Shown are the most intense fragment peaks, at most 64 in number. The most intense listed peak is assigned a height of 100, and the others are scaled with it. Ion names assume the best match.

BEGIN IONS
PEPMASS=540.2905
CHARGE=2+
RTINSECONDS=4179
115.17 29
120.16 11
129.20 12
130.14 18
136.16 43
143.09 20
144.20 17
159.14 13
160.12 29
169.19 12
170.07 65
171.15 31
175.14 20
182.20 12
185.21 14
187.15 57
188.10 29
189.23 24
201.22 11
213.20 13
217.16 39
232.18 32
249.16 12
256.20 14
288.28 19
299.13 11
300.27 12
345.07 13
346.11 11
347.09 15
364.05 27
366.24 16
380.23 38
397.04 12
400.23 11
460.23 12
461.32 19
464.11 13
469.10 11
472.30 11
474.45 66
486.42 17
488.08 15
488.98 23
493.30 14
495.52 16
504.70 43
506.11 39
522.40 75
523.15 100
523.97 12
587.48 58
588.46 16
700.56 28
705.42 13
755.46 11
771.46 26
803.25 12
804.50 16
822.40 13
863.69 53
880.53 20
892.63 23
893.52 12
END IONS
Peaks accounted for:
- y(1) +R, 175.14
- y(2) +I, 288.28
- y(4) +GE, 474.45
- y(5) +L, 587.48
- y(6) +L, 700.56
- y(7) +Y, 863.69
- b(2) +SE, 217.16
- b(3) +Y, 380.23
- b(4) +L, 493.30
- immonium Y, 136.16
Plausible peptides:
* SEYLLGEIR | 0.99
Precursor error: +0.5 ppm | Share of listed intensity explained: 24% | Bonds covered: 6 of 8 | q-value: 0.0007 | From protein: Metalloprotease, putative (DR_0617, Q9RWP9) | Location: 845-853 | Measured neutral mass: 1078.566 Da

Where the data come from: Proteins were cut into peptides with trypsin. Spectra were acquired by HCD fragmentation. MS2 resolution: low (0.5 m/z tolerance).